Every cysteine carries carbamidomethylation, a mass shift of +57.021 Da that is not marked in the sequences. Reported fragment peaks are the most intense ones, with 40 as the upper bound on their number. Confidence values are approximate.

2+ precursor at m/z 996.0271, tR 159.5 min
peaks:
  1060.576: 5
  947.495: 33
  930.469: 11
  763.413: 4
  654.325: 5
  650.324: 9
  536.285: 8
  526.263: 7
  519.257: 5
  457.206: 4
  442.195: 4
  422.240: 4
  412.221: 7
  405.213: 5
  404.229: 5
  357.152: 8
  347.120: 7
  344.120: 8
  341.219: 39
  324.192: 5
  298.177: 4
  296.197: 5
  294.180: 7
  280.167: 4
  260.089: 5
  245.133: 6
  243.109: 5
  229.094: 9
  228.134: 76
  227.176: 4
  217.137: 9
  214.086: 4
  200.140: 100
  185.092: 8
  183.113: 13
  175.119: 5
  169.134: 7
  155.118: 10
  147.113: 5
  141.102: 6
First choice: NILMSSGDLLPSLNNQFK
Confidence: almost certain, 99%
Mods: none | Chemical formula: C87H143N23O28S | Error: +10.2 ppm | Backbone bonds with an ion: 10 of 17 | Source protein: Subtilase-like serine protease (VLE, A9ZNH0) | Protein's organism: Chlamydomonas reinhardtii | Observed mass: 1990.040 Da | Residues whose order the peaks leave open: N1-I2, M4-L9, P11-S12
Annotated peaks:
  200.140 a2
  228.134 b2
  341.219 b3
  947.495 y8
  930.469 y8-NH3
  650.324 y5
  229.094 int. NN
  217.137 int. LM-CO
  185.092 int. PS
  357.152 int. NNQ
  536.285 y4
  526.263 int. PSLNN
  294.180 y2
  412.221 int. PSLN
  347.120 int. SSGD
  245.133 int. LM
  1060.576 y9
  147.113 y1
  405.213 y3-NH3
  654.325 int. PSLNNQ
  519.257 y4-NH3
  243.109 int. NQ
  324.192 b3-NH3
  404.229 y3-H2O
  260.089 int. SGD
  280.167 int. LPS-H2O
  298.177 int. LPS
  422.240 y3
  227.176 int. IL
  763.413 y6

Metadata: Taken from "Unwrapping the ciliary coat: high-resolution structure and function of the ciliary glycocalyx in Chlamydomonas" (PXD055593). The sample was obtained from Chlamydomonas reinhardtii. The sample: strain: M32; genotype: wild type; material: isolated cilia. The digesting enzyme was trypsin. Instrument: Q Exactive HF; fragmentation: HCD.